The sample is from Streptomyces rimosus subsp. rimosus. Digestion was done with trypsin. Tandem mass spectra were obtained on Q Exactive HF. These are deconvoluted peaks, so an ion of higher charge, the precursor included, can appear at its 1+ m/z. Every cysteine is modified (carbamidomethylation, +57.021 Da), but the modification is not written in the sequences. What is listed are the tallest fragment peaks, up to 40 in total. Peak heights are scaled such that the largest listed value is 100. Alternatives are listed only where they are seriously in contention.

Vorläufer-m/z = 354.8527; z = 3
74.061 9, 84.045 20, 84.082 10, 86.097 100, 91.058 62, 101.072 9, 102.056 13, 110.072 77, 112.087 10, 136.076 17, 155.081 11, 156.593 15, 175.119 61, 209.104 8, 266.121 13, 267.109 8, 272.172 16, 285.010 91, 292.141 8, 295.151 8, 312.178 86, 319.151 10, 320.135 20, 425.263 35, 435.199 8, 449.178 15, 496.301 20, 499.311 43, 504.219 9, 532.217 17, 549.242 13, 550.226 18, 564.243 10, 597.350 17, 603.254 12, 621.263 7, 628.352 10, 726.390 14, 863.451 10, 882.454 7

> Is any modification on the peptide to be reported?
No modifications to list.

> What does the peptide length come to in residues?
9 residues.

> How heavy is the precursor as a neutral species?
1061.536 Da, calculated as (m/z − 1.00728) × 3.

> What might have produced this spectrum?
QAHETAIHR [firm]

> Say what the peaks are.
74.061 [imm(T)], 84.045 [imm(E-18)], 86.097 [imm(L/I)], 101.072 [a(1)], 102.056 [imm(E)], 110.072 [imm(H)], 112.087 [imm(R-17)], 156.593 [y(2)^2], 175.119 [y(1)], 209.104 [internal-AH], 267.109 [internal-HE], 295.151 [y(2)-17], 312.178 [y(2)], 319.151 [b(3)-18], 320.135 [b(3)-17], 425.263 [y(3)], 449.178 [b(4)-17], 496.301 [y(4)], 549.242 [b(5)-18], 550.226 [b(5)-17], 597.350 [y(5)], 621.263 [b(6)-17], 726.390 [y(6)], 863.451 [y(7)]

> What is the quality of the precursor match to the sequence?
-0.3 ppm, based on a calculated m/z of 354.8528.

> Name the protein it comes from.
Maleylpyruvate isomerase family mycothiol-dependent enzyme (SRIMR7_34890, A0ABY3ZAZ9), residues 118 to 126.